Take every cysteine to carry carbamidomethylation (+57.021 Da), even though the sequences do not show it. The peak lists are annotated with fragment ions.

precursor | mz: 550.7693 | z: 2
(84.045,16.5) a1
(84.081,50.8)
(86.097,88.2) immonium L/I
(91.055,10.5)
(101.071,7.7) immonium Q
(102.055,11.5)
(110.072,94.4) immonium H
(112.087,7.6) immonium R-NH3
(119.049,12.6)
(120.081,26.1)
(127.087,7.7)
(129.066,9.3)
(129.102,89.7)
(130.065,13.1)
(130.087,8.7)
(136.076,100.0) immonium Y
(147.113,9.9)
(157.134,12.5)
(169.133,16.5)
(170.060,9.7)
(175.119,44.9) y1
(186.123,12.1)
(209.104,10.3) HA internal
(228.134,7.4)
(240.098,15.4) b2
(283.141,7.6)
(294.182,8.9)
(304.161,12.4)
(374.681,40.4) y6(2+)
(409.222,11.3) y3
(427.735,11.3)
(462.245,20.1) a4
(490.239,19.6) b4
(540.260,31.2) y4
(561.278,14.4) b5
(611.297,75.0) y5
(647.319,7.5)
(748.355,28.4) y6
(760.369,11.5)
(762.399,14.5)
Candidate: [-17.0265]-QQLHAMYAR
Reliability: very strong, 99%
Alternatives: nothing close
PTMs: cyclisation to pyroglutamate on the N-terminus | Formula: C48H73N15O13S | Precursor mass error: +0.7 ppm | Intensity explained: 62% | Bond coverage: 6 of 8 | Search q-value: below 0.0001 | Organism: Dreissena polymorpha | Measured neutral mass: 1099.524 Da | Stretches of unproven order: Q1-Q2, Y7-A8

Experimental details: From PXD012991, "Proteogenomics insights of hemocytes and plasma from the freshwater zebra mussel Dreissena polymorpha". Species sampled: Dreissena polymorpha. Peptides were generated by digestion with trypsin. Run on Q Exactive.